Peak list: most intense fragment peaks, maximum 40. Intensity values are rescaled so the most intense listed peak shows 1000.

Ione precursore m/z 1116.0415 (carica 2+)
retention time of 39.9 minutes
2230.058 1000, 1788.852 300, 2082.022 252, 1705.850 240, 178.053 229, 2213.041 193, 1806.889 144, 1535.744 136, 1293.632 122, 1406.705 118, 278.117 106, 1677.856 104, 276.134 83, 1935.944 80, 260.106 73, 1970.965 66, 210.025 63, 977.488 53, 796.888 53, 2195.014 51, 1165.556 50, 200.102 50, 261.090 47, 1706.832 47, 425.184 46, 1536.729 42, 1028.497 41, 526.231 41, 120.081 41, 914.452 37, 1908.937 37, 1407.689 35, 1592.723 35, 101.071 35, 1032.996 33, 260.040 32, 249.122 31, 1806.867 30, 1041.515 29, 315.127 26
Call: AQDTQEKLNHQLEGLTFQM 0.99
Theoretical neutral mass: 2230.0688 Da; Precursor mass error: -0.2 ppm; Explained intensity: 49%; Source protein: Apolipoprotein A-IV (APOA4, P06727); Protein's organism: Homo sapiens; Neutral mass: 2230.068 Da; Residues whose order the peaks leave open: A1-Q2, T4-L8
Assigned peaks:
2230.058 1000 unknown, 1788.852 300 unknown, 2082.022 252 b18, 1705.850 240 b15, 178.053 229 unknown, 2213.041 193 unknown, 1806.889 144 b16, 1535.744 136 b13, 1293.632 122 b11, 1406.705 118 b12, 278.117 106 y2, 1677.856 104 a15, 276.134 83 int. FQ, 1935.944 80 b17-H2O, 260.106 73 y2-H2O, 1970.965 66 unknown, 210.025 63 unknown, 977.488 53 b17(2+), 796.888 53 b14(2+), 2195.014 51 unknown, 1165.556 50 b10, 200.102 50 b2, 261.090 47 y2-NH3, 1706.832 47 unknown, 425.184 46 y3, 1536.729 42 unknown, 1028.497 41 b9, 526.231 41 y4, 120.081 41 imm. F, 914.452 37 b8, 1908.937 37 unknown, 1407.689 35 unknown, 1592.723 35 unknown, 101.071 35 imm. Q, 1032.996 33 b18-NH3(2+), 260.040 32 unknown, 249.122 31 int. TF, 1806.867 30 unknown, 1041.515 29 b18(2+), 315.127 26 b3

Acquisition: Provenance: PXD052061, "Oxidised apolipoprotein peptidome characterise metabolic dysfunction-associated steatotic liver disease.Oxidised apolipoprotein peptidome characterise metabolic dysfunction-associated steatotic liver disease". The sample derives from Homo sapiens. Sample details: material: serum. Protease treatment was omitted before the peptides were measured. Data were collected on Q Exactive.